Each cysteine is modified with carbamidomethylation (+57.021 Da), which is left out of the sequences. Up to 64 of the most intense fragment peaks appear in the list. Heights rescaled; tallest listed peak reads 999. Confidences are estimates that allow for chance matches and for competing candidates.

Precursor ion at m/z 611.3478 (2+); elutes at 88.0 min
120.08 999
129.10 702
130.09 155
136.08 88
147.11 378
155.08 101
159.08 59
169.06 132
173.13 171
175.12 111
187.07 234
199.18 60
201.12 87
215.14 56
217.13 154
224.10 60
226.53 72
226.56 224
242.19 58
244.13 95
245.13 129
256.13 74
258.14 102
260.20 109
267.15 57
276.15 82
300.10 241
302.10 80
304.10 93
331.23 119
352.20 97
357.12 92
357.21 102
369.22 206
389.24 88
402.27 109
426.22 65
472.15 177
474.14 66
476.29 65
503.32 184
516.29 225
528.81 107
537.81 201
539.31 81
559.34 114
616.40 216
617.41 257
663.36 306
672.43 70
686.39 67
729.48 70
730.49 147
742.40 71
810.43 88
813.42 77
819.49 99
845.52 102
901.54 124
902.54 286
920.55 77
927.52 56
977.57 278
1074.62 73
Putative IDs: {"FPGTFLGIIEK": "99%"}
Modified residues: none; Theoretical neutral mass: 1220.6805 Da; Precursor error: +0.4 ppm; Explained intensity: 44%; Bonds covered: 9 of 10; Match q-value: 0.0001; Protein match: Glycogen debranching enzyme GlgX (Ferpe_0213, H9UA21); Location: 200-210
Assignments:
  120.08 imm. F
  129.10 y1-H2O
  130.09 y1-NH3
  147.11 y1
  217.13 a2
  245.13 b2
  256.13 int(PGT)
  258.14 y2-H2O
  276.15 y2
  389.24 y3
  528.81 y10-H2O²⁺
  537.81 y10²⁺
  559.34 y5
  672.43 y6
  819.49 y7
  902.54 y8-H2O
  920.55 y8
  977.57 y9
  1074.62 y10
Probable second peptide in the scan: SLKFPMTNTFFFPPR, 3+, precursor 610.65. Ions: y1 175.12, b2 201.12, y3 369.22, y4 516.29, y5 663.36, y6 810.43

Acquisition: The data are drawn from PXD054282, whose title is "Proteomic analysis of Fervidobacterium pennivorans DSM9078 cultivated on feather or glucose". Species sampled: Fervidobacterium pennivorans DSM 9078. Conditions of this sample: strain: DSM 9078; genome: CP003260. Proteolytic enzyme: trypsin. The instrument used was Orbitrap Exploris 480.